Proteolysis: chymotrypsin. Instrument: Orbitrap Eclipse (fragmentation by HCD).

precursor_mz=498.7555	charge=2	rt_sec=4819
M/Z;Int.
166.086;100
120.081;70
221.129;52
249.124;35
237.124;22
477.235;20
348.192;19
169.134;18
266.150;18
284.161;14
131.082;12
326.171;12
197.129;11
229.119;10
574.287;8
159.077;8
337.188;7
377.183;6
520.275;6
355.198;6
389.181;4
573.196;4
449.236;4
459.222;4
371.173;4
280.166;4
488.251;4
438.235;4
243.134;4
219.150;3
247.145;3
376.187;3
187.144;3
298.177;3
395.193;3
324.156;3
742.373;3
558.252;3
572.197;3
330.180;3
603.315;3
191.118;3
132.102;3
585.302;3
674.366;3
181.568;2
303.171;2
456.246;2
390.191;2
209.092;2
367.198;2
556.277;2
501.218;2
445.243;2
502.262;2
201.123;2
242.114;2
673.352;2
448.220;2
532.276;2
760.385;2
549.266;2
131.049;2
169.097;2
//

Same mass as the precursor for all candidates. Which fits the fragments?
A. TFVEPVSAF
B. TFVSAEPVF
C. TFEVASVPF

Option A. Matching the b and y ions to the spectrum gives 10 for A, 3 for B and 5 for C.

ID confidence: 0.99
Assigned peaks: 166.086 y1, 120.081 immonium F, 221.129 a2, 249.124 b2, 237.124 y2, 477.235 b4, 348.192 b3, 169.134 internal PV-28, 266.150 internal PVS-18, 284.161 internal PVS, 131.082 internal SA-28, 326.171 internal VEP, 197.129 internal PV, 229.119 internal VE, 574.287 b5, 159.077 internal SA, 520.275 y5, 355.198 internal PVSA, 449.236 a4, 459.222 b4-18, 219.150 internal FV-28, 247.145 internal FV, 376.187 internal FVE, 324.156 y3, 742.373 b7-18, 330.180 b3-18, 556.277 b5-18, 502.262 y5-18, 201.123 internal VE-28, 673.352 b6, 760.385 b7